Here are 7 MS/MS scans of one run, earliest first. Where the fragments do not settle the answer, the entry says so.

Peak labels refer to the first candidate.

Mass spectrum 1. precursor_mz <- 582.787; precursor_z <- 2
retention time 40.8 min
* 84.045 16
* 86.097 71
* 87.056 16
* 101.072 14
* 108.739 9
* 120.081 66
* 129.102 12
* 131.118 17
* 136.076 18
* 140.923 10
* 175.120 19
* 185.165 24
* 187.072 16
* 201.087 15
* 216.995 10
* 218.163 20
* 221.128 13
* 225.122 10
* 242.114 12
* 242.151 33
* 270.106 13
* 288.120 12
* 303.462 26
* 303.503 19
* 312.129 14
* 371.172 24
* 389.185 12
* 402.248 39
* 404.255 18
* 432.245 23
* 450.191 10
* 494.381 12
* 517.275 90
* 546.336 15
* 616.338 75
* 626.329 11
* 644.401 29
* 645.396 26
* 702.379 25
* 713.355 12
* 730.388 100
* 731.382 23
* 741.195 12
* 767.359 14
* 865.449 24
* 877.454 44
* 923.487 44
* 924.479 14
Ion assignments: y1 +R at 175.12; y3 +NI at 402.25; y4 +D at 517.28; y5 +V at 616.34; y6 +N at 730.39; y7 +F at 877.45; b2 +EG at 187.07; b3 +T at 288.12; y6-NH3 at 713.36; b3-H2O at 270.11; imm(E-H2O) at 84.05; imm(L/I) at 86.10; imm(N) at 87.06; imm(F) at 120.08
Leading candidate: EGTFNVDNIR (prob. 99%)
Calculated monoisotopic mass: 1163.5571 Da
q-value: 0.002

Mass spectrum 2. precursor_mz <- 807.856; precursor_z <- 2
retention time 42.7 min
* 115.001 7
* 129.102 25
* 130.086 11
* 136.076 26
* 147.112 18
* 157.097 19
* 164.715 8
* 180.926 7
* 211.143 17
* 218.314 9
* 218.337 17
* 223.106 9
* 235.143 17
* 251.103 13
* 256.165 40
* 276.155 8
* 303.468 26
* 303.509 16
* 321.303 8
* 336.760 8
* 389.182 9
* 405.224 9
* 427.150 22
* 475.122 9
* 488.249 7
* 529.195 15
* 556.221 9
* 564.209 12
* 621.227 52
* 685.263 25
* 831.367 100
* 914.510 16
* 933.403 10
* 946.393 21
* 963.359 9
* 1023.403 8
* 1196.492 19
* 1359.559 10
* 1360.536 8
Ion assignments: y1 +K at 147.11; y2 +E at 276.16; y3 +C[+47.9847] at 427.15; y4 +H at 564.21; y5 +G at 621.23; y7 +PI at 831.37; y8 +D at 946.39; y10 +SY at 1196.49; y11 +Y at 1359.56; b2 +GV at 157.10; b3 +V at 256.17; y1-NH3 at 130.09; b5-H2O at 488.25; a2 at 129.10; int. PI at 211.14; int. YS-CO at 223.11; int. YS at 251.10; int. PIGH at 405.22; int. GHC[+47.9847]E at 475.12; int. YSYD at 529.20; int. PIGHC[+47.9847] at 556.22; int. PIGHC[+47.9847]E at 685.26; imm(Y) at 136.08
Leading candidate: GVVYSYDPIGHC[+47.9847]EK (prob. 40%); or another sequence or form (prob. 60%)

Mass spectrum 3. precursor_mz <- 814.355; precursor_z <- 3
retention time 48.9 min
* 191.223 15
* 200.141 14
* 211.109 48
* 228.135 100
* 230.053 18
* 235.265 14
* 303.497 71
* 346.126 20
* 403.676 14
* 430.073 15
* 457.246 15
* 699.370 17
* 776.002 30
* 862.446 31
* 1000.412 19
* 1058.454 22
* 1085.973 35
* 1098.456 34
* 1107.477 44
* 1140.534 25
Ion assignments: y6 at 699.37; y7 +Y at 862.45; y9 +YD at 1140.53; y16++ at 1000.41; y18++ +VD at 1107.48; b2 +VQ at 228.14; b18++ at 1098.46; b2-NH3 at 211.11; a2 at 200.14
Leading candidate: VQVDDEFITTDYDYQTSHVK and a calcium ion in place of two protons (+37.947 Da), position not fixed by the fragments (prob. 40%); or another sequence or form (prob. 60%)

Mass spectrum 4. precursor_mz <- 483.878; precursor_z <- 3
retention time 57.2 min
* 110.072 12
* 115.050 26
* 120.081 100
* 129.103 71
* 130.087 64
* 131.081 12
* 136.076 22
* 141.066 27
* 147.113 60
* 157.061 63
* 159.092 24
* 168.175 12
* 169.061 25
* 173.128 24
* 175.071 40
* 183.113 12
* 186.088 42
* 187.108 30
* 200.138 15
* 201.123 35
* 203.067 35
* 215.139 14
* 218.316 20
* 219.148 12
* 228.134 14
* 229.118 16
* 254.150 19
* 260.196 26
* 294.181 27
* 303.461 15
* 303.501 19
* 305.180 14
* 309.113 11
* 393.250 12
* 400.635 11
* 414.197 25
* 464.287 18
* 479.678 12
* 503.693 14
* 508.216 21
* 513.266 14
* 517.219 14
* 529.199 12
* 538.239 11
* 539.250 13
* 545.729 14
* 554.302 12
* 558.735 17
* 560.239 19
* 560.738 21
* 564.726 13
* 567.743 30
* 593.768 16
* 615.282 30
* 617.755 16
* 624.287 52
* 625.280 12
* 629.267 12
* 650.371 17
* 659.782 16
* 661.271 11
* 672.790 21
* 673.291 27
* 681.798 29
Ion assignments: y1 +K at 147.11; y2 +F at 294.18; y3 +V at 393.25; y4 +A at 464.29; y5 +W at 650.37; y8++ +DTE(ca) at 517.22; y9++ +T at 567.74; y10++ +L at 624.29; y11++ +D at 681.80; b2 +SD at 203.07; y1-H2O at 129.10; y1-NH3 at 130.09; y8-H2O++ at 508.22; y9-H2O++ at 558.74; y10-H2O++ at 615.28; y11-H2O++ at 672.79; y11-NH3++ at 673.29; a2 at 175.07; int. DL-CO at 201.12; int. LT at 215.14; int. DL at 229.12; imm(F) at 120.08; imm(W) at 159.09
Leading candidate: SDLTDTEWAVFK with a calcium ion in place of two protons (+37.947 Da) (unlocalised) (prob. 90%)

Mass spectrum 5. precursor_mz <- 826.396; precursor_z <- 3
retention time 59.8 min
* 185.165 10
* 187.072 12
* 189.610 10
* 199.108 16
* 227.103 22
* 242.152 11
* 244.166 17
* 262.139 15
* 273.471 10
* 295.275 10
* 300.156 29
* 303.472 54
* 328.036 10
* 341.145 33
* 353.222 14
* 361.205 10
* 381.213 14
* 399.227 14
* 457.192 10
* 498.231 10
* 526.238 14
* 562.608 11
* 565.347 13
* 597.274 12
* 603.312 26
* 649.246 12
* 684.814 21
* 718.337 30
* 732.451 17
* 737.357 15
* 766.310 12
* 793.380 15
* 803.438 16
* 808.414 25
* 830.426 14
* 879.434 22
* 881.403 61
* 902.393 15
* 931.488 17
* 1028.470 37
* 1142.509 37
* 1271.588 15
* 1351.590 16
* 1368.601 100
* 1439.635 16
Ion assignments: y2 +DK at 262.14; y3 +V at 361.21; y5 +NQ at 603.31; y6 +D at 718.34; y7 +Y at 881.40; y8 +F at 1028.47; y9 +N at 1142.51; y11 +PE at 1368.60; y11++ at 684.81; y12 +A at 1439.64; b2 +EG at 187.07; b3 +L at 300.16; b4 +V at 399.23; b8 at 803.44; y11-NH3 at 1351.59; b4-H2O at 381.21; int. PE-CO at 199.11; int. PE at 227.10; int. IAG at 242.15; int. PEN at 341.15; int. PENFYD at 766.31
Leading candidate: EGLVIAGYYAAPENFYDNQVDK via the M+1 peak (prob. 99%)
Calculated monoisotopic mass: 2475.1594 Da
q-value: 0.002

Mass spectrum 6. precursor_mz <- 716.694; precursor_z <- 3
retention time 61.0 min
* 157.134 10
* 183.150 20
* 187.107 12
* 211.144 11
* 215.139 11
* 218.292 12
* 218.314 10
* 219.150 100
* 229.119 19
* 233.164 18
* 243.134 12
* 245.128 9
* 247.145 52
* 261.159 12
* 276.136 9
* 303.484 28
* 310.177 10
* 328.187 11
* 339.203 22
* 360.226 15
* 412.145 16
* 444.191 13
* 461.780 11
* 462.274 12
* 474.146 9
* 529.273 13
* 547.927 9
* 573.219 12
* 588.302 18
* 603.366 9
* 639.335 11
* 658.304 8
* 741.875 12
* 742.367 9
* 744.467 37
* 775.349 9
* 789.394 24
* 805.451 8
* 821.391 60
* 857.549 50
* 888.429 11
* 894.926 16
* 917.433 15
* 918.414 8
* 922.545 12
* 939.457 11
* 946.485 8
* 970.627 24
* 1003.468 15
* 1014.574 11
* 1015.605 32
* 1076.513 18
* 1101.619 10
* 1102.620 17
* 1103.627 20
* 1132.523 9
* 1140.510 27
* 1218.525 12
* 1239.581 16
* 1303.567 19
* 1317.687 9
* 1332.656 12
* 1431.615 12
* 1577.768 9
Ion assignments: y2 +YK at 310.18; y5 +W(kyn)QM(ox) at 775.35; y6 +I at 888.43; y7 +D at 1003.47; y8 +H at 1140.51; y9 +Y at 1303.57; y10 +Q at 1431.62; y12++ +PI at 821.39; y13++ +F at 894.93; b2 +FV at 247.15; b3 +I at 360.23; y7-CH4SO at 939.46; y8-CH4SO at 1076.51; y9-CH4SO at 1239.58; y12-CH4SO at 1577.77; y12-CH4SO++ at 789.39; a2 at 219.15; int. PIQ at 339.20
Leading candidate: FVIFPIQYHDIW(kyn)QM(ox)YK (prob. 90%)
Calculated monoisotopic mass: 2147.0550 Da
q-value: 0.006

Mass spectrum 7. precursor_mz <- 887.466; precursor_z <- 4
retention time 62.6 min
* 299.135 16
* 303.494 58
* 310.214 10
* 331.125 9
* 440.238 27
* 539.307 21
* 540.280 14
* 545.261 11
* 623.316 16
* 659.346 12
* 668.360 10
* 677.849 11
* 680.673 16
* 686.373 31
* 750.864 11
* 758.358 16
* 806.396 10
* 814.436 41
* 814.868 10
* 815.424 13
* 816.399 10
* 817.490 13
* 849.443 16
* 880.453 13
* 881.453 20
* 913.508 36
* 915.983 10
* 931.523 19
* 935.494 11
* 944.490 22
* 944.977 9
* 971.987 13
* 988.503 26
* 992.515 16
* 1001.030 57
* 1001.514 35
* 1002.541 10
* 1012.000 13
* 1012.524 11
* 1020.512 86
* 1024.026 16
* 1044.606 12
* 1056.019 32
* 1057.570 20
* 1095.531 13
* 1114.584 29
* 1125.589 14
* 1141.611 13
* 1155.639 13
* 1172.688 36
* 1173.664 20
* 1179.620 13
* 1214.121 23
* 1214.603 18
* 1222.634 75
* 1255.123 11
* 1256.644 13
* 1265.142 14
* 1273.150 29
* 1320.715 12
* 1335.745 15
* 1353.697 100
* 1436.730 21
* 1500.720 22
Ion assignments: y3 +HQR at 440.24; y4 +V at 539.31; y5 +F at 686.37; y6 +Q at 814.44; y7 +V at 913.51; y9 +EV at 1141.61; y10 +D at 1256.64; y11 +P at 1353.70; y12 +M(ox) at 1500.72; y12++ at 750.86; y16++ at 971.99; y17++ +P at 1020.51; y17+++ at 680.67; y18++ +A at 1056.02; b7 at 817.49; b8 +N at 931.52; b9 +L at 1044.61; b10 +Q at 1172.69; b11 +Y at 1335.75; y12-CH4SO at 1436.73; y13-NH3++ at 806.40; y17-CH4SO++ at 988.50; y17-NH3++ at 1012.00; y18-CH4SO++ at 1024.03; b3-H2O at 310.21; b10-NH3 at 1155.64; int. PNS at 299.14; int. PNSLQ at 540.28
Leading candidate: LLTLYNVNLQYVAPNSLQM(ox)PDEVVQFVHQR via the M+2 peak (prob. 99%)
Calculated monoisotopic mass: 3543.8184 Da
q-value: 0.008

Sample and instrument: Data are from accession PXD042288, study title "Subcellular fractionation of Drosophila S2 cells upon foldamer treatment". Biological source: Drosophila melanogaster. Cells were separated with a subcellular protein fractionation kit with an adapted MNase step, then digested by iST with SP3. Peptides were run on nanoLC C18 with a 50-min gradient and DDA on a Q Exactive HF or Orbitrap Exploris 480. Sample conditions: material: cultured cells; medium: Schneider's Drosophila medium; time: 48 h. Proteins were subjected to digestion with trypsin. Setup: Q Exactive HF, HCD.